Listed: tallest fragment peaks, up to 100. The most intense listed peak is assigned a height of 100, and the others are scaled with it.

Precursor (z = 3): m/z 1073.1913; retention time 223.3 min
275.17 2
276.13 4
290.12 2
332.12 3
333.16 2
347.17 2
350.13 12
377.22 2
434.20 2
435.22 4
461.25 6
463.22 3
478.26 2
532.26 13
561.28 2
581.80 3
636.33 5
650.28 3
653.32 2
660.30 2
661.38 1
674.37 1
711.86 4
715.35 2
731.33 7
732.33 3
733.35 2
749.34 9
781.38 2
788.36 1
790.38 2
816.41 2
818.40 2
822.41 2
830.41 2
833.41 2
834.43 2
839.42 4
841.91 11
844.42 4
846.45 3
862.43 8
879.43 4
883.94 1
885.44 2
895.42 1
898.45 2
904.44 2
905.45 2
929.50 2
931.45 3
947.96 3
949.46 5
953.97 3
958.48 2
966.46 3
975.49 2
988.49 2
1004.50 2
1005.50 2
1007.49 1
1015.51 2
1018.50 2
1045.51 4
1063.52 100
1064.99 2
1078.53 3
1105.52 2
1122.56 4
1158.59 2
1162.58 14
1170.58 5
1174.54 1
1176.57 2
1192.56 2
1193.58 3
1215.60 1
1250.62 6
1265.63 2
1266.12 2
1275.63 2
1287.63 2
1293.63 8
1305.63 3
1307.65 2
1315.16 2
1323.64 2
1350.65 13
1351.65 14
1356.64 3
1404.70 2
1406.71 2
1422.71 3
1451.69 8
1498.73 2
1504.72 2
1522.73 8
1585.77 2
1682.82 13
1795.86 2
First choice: GFAASDTVLSSSSLVSSVATGMVPSGWSATTTR
Reliability: 0.99
Theoretical neutral mass: 3216.5609 Da
Precursor mass error: -2.7 ppm
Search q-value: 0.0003
Cleavage: one end was not made by the enzyme
Peak assignments:
| m/z | ion |
|---|---|
| 377.22 | y_3 |
| 478.26 | y_4 |
| 636.33 | y_6 |
| 822.41 | y_7 |
| 879.43 | y_8 |
| 966.46 | y_9 |
| 1063.52 | y_10 |
| 532.26 | y_10²⁺ |
| 1162.58 | y_11 |
| 581.80 | y_11²⁺ |
| 1293.63 | y_12 |
| 1350.65 | y_13 |
| 1451.69 | y_14 |
| 1522.73 | y_15 |
| 1795.86 | y_18 |
| 947.96 | y_19²⁺ |
| 1004.50 | y_20²⁺ |
| 276.13 | b_3 |
| 347.17 | b_4 |
| 434.20 | b_5 |
| 650.28 | b_7 |
| 749.34 | b_8 |
| 862.43 | b_9 |
| 949.46 | b_10 |
| 1323.64 | b_14 |
| 1422.71 | b_15 |
| 1045.51 | y_10-H2O |
| 1504.72 | y_15-H2O |
| 1498.73 | y_31-NH3²⁺ |
| 731.33 | b_8-H2O |
| 844.42 | b_9-H2O |
| 931.45 | b_10-H2O |
| 1105.52 | b_12-H2O |
| 1192.56 | b_13-H2O |
| 1305.63 | b_14-H2O |
| 1404.70 | b_15-H2O |
| 834.43 | a_9 |
| 290.12 | int TGM |
| 1351.65 | y_13 isotope |

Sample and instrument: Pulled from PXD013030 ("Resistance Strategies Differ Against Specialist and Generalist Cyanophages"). Conditions of this sample: organism: Synechococcus; treatment: cyanophage infection. The proteins underwent trypsin digestion. MS/MS on Q Exactive, fragmentation by HCD.